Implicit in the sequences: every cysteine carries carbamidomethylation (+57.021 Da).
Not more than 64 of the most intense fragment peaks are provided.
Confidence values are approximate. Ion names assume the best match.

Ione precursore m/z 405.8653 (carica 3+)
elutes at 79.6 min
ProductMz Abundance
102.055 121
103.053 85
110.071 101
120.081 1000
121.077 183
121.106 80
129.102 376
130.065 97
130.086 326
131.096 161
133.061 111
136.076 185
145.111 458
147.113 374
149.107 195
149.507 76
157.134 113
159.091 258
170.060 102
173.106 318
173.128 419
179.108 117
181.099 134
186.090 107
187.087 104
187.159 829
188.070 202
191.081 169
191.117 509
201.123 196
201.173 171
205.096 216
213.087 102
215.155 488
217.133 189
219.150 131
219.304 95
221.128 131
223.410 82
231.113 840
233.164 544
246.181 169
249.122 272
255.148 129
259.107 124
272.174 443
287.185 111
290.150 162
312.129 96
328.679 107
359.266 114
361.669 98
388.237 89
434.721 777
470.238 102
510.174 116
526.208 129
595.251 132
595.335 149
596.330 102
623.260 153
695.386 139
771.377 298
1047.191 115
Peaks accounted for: 147.11 -> y1 | 246.18 -> y2 | 359.27 -> y3 | 328.68 -> y5++ | 771.38 -> y6 | 434.72 -> y7++ | 290.15 -> y7+++ | 470.24 -> y8++ | 129.10 -> y1-H2O | 130.09 -> y1-NH3 | 259.11 -> b2-H2O | 102.06 -> a1 | 249.12 -> a2 | 510.17 -> int(PDCH) | 526.21 -> int(DCHL) | 623.26 -> int(PDCHL) | 110.07 -> imm H | 120.08 -> imm F
Suggested sequence: EFAPDCHLVK (confidence 99%)
Mods: only the fixed ones
Monoisotopic mass: 1214.5754 Da
Precursor mass error: -1.1 ppm
Share of listed intensity explained: 33%
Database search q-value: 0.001
Organism: Physcomitrium patens
Order not shown by the fragments: E1-F2, C6-H7

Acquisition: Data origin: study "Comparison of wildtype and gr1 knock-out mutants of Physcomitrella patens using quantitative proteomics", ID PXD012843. organism=Physcomitrium patens. Conditions of this sample: material: protonema; treatment: low light; mixed genotypes: wild type background (plastid roGFP2 sensor line) and gr1 knockout. Protease for the digest: trypsin. Recorded with HCD fragmentation (instrument: Q Exactive).